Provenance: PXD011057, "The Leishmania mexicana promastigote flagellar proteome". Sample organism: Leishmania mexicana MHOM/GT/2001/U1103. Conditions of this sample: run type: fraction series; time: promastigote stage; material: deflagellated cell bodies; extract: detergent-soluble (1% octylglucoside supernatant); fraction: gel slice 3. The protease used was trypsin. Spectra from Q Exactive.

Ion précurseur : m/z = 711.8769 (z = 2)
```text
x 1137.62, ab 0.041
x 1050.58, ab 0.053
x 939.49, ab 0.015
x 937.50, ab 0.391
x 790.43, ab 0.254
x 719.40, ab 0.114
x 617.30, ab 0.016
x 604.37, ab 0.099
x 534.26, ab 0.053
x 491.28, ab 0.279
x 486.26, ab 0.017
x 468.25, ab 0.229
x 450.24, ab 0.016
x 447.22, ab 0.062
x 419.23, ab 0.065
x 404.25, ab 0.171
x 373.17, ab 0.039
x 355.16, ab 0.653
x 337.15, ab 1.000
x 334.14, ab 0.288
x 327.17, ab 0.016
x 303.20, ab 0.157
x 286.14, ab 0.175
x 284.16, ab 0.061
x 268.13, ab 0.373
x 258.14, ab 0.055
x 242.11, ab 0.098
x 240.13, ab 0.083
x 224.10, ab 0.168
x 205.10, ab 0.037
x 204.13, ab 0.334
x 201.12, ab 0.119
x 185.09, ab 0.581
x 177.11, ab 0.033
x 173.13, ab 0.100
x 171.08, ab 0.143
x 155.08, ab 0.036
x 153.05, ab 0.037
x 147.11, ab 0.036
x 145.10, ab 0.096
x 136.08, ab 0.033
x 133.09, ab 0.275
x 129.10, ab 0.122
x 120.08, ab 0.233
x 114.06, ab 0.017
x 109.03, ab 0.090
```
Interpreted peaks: [(355.16, "b_4-H2O+"), (185.09, "b_2+"), (937.50, "y_9+"), (268.13, "b_3-H2O+"), (204.13, "y_2+"), (334.14, "int FAD"), (491.28, "y_5+"), (790.43, "y_8+"), (120.08, "imm F"), (468.25, "b_5-H2O+"), (286.14, "b_3+"), (404.25, "y_4+"), (303.20, "y_3+"), (129.10, "y_1-H2O+"), (201.12, "int SI"), (719.40, "y_7+"), (173.13, "int SI-CO"), (604.37, "y_6+"), (419.23, "int SIFA"), (447.22, "int IFAD"), (258.14, "a_3+"), (1050.58, "y_10+"), (1137.62, "y_11+"), (373.17, "b_4+"), (147.11, "y_1+"), (486.26, "b_5+"), (114.06, "b_1+")]
Match: (ac)-AATSIFADISTVGK
Estimated probability: 99%
Elemental formula: C63H103N15O22
Calculated mass: 1421.7402 Da
Precursor mass error: -0.7 ppm
Matched intensity: 69%
Bonds covered: 13 of 13
From protein: Thimet oligopeptidase (LMXM_26_1570, E9AYD6)
Protein positions: 2-15